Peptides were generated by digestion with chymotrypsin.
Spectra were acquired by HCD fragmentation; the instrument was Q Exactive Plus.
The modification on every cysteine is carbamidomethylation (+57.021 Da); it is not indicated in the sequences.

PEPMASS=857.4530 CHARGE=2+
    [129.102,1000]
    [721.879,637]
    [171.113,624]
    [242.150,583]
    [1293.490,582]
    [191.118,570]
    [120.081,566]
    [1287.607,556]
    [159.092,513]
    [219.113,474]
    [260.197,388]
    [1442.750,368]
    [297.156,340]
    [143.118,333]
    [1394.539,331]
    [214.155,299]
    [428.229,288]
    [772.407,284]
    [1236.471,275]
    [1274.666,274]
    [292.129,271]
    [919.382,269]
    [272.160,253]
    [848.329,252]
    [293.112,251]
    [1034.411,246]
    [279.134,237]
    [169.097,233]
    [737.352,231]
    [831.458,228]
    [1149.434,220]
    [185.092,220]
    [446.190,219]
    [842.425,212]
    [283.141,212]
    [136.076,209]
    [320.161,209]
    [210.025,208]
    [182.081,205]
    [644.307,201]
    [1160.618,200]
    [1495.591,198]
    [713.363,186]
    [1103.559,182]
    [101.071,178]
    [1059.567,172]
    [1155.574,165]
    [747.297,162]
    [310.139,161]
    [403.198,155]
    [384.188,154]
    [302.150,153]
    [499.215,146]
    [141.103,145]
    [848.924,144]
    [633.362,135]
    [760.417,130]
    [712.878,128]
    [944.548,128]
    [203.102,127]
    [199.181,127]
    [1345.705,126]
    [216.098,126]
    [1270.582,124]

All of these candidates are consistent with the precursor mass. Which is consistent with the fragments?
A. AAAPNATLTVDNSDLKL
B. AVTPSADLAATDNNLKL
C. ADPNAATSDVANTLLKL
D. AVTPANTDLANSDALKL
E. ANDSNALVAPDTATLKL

(D)
Count the b and y ions that match: 1 for A, 7 for B, 1 for C, 15 for D and 1 for E.

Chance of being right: 99%
Annotation:
143.118: a2
171.113: b2
260.197: y2
272.160: b3
283.141: int. PAN
384.188: int. TPAN
499.215: int. PANTD
712.878: y14-H2O++
713.363: y14-NH3++
721.879: y14++
760.417: y7
772.407: y15++
831.458: y8
944.548: y9
1059.567: y10
1155.574: b12
1160.618: y11
1270.582: b13
1274.666: y12
1345.705: y13
1442.750: y14